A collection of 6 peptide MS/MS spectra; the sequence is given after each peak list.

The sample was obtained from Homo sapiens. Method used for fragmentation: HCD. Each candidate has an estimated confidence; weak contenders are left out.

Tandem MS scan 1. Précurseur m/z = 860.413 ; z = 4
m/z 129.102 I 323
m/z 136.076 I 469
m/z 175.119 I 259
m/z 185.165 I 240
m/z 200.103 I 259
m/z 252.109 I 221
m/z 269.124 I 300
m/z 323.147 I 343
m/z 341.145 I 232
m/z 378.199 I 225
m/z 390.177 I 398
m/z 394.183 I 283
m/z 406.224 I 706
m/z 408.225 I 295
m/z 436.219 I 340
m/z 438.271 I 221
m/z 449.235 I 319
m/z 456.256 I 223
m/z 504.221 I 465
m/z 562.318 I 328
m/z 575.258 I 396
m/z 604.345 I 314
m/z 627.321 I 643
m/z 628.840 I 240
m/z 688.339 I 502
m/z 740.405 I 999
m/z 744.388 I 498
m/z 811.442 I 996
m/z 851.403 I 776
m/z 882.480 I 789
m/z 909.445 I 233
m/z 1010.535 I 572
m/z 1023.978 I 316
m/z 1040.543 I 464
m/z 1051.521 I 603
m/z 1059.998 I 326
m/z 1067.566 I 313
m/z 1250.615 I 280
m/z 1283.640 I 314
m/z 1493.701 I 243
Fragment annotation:
136.076	Imm-Y
200.103	internal-AQ
252.109	internal-NH
323.147	internal-ANH
390.177	y3
394.183	internal-ANHA
406.224	b8²⁺
456.256	b4
504.221	y4
575.258	y5
627.321	b6
688.339	y6
740.405	b7
744.388	b14²⁺
811.442	b8
851.403	y7
882.480	b9
909.445	b18²⁺
1010.535	b10
1023.978	b21²⁺
1051.521	y9
1067.566	b11
1250.615	y11
Top hit: RAEVNGLAAQGKYEGSGEDGGAAAQSLYIANHAY (firm, 99%)
Observed mass: 3437.623 Da

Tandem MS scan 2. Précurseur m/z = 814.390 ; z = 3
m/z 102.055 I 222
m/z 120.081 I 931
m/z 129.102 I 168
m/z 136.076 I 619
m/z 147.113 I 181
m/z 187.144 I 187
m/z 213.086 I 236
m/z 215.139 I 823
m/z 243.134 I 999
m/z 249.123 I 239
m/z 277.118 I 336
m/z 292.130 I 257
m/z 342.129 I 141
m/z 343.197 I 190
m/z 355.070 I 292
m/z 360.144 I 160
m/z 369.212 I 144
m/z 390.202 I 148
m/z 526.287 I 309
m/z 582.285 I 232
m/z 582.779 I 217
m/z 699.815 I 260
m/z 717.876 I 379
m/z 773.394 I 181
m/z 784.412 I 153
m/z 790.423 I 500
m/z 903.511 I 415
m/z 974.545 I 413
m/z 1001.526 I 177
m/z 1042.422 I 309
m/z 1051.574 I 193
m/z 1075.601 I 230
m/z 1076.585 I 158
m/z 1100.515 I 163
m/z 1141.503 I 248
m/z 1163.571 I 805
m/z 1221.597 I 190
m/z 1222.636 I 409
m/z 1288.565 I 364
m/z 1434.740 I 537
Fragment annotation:
102.055	Imm-E
120.081	Imm-F
187.144	y3²⁺
215.139	a2
243.134	b2
342.129	internal-EPD
390.202	b3
717.876	y12²⁺
773.394	y13-H2O²⁺
903.511	y7
974.545	y8
1075.601	y9
1434.740	y12
Top hit: LEFEETEEPDFTALC(+57.02)Q(+0.98)KLKI (good, 90%)
Observed mass: 2440.148 Da

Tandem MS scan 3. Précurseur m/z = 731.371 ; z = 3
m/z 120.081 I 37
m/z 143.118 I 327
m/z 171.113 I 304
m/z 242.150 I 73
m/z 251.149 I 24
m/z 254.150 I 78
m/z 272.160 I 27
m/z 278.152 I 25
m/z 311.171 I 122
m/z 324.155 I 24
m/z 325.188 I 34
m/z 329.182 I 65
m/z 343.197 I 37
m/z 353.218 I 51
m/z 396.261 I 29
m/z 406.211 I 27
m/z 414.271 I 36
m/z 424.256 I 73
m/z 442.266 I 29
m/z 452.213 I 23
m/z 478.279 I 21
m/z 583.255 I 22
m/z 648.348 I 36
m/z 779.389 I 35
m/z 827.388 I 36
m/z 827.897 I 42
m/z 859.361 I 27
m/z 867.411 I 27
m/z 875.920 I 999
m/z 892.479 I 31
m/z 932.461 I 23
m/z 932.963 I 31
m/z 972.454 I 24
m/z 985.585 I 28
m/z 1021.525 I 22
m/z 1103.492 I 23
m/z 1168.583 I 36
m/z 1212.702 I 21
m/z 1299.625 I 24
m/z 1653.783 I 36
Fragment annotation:
120.081	Imm-F
143.118	a2
171.113	b2
242.150	b3
311.171	b4-H2O
329.182	b4
424.256	b5-H2O
442.266	b5
827.388	y13²⁺
827.897	b15-H2O²⁺
867.411	y14-NH3²⁺
875.920	y14²⁺
892.479	y7
932.461	y15²⁺
932.963	y15²⁺ M+1
1021.525	y8
1168.583	y9
1299.625	y10
1653.783	y13
Top hit: AVASLPPEQMFELMKQ(+0.98)MKL (good, 90%)
Observed mass: 2191.091 Da

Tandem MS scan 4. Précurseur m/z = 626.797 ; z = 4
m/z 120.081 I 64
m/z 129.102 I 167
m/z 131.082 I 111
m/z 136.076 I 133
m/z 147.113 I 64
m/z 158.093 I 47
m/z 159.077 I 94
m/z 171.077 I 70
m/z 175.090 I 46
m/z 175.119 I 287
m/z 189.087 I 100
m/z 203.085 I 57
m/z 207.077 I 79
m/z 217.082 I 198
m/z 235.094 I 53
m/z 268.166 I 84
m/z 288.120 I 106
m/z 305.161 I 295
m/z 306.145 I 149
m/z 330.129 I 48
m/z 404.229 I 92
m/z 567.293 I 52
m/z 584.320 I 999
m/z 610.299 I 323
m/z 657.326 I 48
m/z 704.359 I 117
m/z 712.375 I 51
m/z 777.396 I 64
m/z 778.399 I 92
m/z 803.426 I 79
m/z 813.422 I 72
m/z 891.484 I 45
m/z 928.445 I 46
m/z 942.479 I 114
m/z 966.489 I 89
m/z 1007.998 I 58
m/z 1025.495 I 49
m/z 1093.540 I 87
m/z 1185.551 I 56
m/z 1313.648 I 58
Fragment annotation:
158.093	y1-NH3
175.119	y1
189.087	a2
217.082	b2
288.120	b3
330.129	internal-AEE
657.326	y11²⁺
712.375	y6
813.422	y7
928.445	y8
942.479	y16²⁺
1007.998	y17²⁺
1185.551	y10
1313.648	y11
Top hit: TDAAMMAEELKKEQDTSAHLER (good, 90%)
Observed mass: 2503.159 Da

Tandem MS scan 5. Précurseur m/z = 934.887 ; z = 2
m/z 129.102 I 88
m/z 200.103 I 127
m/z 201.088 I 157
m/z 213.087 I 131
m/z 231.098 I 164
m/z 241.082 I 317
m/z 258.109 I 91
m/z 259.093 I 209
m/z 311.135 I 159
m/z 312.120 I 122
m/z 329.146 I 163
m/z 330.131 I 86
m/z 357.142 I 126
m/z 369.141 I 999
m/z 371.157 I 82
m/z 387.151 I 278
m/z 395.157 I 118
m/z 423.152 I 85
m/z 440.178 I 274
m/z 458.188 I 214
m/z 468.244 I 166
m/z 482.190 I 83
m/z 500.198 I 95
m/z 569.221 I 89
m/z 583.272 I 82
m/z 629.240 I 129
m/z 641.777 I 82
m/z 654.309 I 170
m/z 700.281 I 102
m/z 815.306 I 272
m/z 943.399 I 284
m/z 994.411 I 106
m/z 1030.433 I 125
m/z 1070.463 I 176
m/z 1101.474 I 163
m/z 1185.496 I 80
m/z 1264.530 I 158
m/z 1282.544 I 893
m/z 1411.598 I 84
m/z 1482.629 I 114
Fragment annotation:
200.103	internal-QA
201.088	internal-AE
213.087	internal-PD
231.098	a2
241.082	b2-H2O
258.109	internal-EQ
259.093	b2
311.135	internal-EQA-H2O
312.120	internal-EEA-H2O
329.146	internal-EQA
330.131	internal-EEA
369.141	b3-H2O
371.157	internal-PDGT
387.151	b3
440.178	b4-H2O
458.188	b4
468.244	y4
500.198	internal-PDGTE
569.221	b5-H2O
583.272	y5
629.240	internal-PDGTEE
641.777	y12²⁺
654.309	y6
1070.463	y10
1185.496	y11
1264.530	y12-H2O
1282.544	y12
1411.598	y13
1482.629	y14
Top hit: EEQAEPDGTEEADKSAY (firm, 99%)
Observed mass: 1867.759 Da

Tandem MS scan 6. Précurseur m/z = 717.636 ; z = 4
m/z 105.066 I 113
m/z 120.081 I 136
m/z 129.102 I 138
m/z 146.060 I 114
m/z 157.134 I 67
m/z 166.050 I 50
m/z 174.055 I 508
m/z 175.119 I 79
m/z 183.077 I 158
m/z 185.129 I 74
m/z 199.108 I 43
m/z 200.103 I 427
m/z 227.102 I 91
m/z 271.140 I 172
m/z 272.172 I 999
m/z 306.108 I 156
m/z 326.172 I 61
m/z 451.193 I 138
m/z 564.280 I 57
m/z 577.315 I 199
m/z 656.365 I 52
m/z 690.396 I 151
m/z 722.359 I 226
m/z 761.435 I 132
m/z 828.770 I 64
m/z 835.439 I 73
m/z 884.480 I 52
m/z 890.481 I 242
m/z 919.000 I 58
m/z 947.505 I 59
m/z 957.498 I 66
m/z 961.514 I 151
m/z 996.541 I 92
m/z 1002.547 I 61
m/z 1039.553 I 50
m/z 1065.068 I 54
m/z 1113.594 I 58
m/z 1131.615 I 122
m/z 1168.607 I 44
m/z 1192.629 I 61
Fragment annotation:
120.081	Imm-F
175.119	y1
183.077	b2-NH3
200.103	b2
271.140	b3
577.315	y5
690.396	y6
761.435	y7
828.770	y23³⁺
890.481	y8
961.514	y9
1039.553	y19²⁺
1113.594	y11-H2O
1131.615	y11
Top hit: AQALTSAFSPHTKPWIGLAEALGTLMR (good, 90%)
Observed mass: 2866.515 Da